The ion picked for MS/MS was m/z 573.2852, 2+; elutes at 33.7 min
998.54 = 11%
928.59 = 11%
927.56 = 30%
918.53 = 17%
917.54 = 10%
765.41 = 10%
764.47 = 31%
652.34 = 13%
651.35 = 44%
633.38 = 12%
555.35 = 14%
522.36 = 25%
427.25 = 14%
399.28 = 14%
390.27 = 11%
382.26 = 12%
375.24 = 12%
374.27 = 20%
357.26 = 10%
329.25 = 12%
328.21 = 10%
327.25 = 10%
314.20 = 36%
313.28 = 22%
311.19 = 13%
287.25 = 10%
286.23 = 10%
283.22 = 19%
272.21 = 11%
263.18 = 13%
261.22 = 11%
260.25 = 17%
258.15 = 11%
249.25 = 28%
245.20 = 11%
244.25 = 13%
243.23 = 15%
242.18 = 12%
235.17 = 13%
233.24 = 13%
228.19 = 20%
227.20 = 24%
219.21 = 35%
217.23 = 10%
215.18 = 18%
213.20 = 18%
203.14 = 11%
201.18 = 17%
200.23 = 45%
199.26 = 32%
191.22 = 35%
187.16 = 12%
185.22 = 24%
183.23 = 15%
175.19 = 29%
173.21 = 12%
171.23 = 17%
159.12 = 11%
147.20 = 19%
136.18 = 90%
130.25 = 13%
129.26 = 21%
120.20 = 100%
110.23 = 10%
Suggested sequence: FAYIEFAER, firm
PTMs: none
Calculated mass: 1144.5553 Da
Precursor error: +0.5 ppm
Share of listed intensity explained: 33%
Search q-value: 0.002
Protein's organism: Apis mellifera
Neutral mass: 1144.556 Da
Ion assignments:
998.54 = 11% <y8>
928.59 = 11% <y7 iso1>
927.56 = 30% <y7>
918.53 = 17% <?>
917.54 = 10% <?>
765.41 = 10% <y6 iso1>
764.47 = 31% <y6>
652.34 = 13% <y5 iso1>
651.35 = 44% <y5>
633.38 = 12% <y5-H2O>
555.35 = 14% <?>
522.36 = 25% <y4>
427.25 = 14% <?>
399.28 = 14% <?>
390.27 = 11% <?>
382.26 = 12% <b3>
375.24 = 12% <y3>
374.27 = 20% <?>
357.26 = 10% <y3-H2O>
329.25 = 12% <?>
328.21 = 10% <?>
327.25 = 10% <?>
314.20 = 36% <?>
313.28 = 22% <?>
311.19 = 13% <?>
287.25 = 10% <?>
286.23 = 10% <y2-H2O>
283.22 = 19% <?>
272.21 = 11% <?>
263.18 = 13% <?>
261.22 = 11% <?>
260.25 = 17% <?>
258.15 = 11% <?>
249.25 = 28% <?>
245.20 = 11% <?>
244.25 = 13% <?>
243.23 = 15% <?>
242.18 = 12% <?>
235.17 = 13% <?>
233.24 = 13% <?>
228.19 = 20% <?>
227.20 = 24% <?>
219.21 = 35% <b2>
217.23 = 10% <?>
215.18 = 18% <?>
213.20 = 18% <?>
203.14 = 11% <?>
201.18 = 17% <?>
200.23 = 45% <?>
199.26 = 32% <?>
191.22 = 35% <a2>
187.16 = 12% <?>
185.22 = 24% <?>
183.23 = 15% <?>
175.19 = 29% <y1>
173.21 = 12% <?>
171.23 = 17% <?>
159.12 = 11% <?>
147.20 = 19% <?>
136.18 = 90% <immonium Y>
130.25 = 13% <?>
129.26 = 21% <?>
120.20 = 100% <?>
110.23 = 10% <?>

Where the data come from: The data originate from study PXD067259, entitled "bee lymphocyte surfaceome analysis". The analysed material came from Apis mellifera. The sample: material: hemocytes; extract: cell-surface tryptic shaving peptides. Proteolysis: trypsin. MS/MS on Orbitrap Exploris 240, fragmentation by HCD. Fragments were measured at unit resolution, so match them within 0.5 m/z.